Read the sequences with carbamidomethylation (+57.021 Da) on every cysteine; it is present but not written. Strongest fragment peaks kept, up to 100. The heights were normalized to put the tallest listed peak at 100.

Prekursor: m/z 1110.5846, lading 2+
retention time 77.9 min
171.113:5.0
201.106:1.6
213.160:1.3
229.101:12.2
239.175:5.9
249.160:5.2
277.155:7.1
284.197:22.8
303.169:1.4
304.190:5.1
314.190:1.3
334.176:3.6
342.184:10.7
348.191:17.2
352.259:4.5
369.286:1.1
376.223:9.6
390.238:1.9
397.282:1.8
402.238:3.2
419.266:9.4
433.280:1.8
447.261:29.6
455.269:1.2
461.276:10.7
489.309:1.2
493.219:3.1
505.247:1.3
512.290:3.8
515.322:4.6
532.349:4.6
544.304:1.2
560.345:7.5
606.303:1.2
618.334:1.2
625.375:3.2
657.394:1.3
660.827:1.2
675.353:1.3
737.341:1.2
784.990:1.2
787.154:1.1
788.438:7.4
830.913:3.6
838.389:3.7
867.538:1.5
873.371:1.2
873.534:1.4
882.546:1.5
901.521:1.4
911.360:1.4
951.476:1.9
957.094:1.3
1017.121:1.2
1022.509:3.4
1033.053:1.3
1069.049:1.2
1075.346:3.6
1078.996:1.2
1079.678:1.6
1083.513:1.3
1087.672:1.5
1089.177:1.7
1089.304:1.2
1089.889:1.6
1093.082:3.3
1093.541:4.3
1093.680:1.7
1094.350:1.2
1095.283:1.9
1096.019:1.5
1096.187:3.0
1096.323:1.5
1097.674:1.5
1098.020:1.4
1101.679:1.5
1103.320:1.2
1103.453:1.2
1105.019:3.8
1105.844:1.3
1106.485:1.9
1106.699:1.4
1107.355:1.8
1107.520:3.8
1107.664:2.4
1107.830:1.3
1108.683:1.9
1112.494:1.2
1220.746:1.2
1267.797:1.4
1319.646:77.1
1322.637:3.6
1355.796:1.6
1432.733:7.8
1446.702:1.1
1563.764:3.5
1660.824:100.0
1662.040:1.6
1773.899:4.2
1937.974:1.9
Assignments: 493.219 (y4), 606.303 (y5), 737.341 (y6), 838.389 (y7), 951.476 (y8), 1022.509 (y9), 1093.541 (y10), 1319.646 (y12), 1432.733 (y13), 1563.764 (y14), 1660.824 (y15), 830.913 (y15 2+), 1773.899 (y16), 171.113 (b2), 284.197 (b3), 447.261 (b4), 560.345 (b5), 657.394 (b6), 788.438 (b7), 901.521 (b8), 419.266 (a4), 532.349 (a5), 201.106 (PM-CO internal), 229.101 (PM internal), 249.160 (IY-CO internal), 277.155 (IY internal), 342.184 (LPM internal), 348.191 (AIY internal), 390.238 (IYL internal), 455.269 (LPMI internal), 461.276 (AIYL internal), 505.247 (YLPM internal)
Peptide call: VAIYLPMIPEAAITMLACSR - 0.99
Mods: only the fixed ones
Chemical formula: C99H166N24O27S3
Theoretical neutral mass: 2219.1516 Da
Precursor error: +1.4 ppm
Intensity explained: 73%
Bond coverage: 14 of 19
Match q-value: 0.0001
Taxon: Synechocystis sp.
Order not shown by the fragments: V1-A2, P9-E10, A17-R20

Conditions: Biological source: Synechocystis sp. PCC 6803 substr. GT-I. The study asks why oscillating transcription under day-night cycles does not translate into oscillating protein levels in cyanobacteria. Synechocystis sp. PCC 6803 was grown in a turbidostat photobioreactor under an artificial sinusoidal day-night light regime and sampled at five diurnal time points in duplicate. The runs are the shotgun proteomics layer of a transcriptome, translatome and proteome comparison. Sample details: strain: PCC 6803 substrain GT-I; material: cells; medium: BG-11; setting: turbidostat photobioreactor, artificial day-night light regime, 7% CO2. Peptides were generated by digestion with trypsin. Data were collected with HCD fragmentation on Q Exactive HF.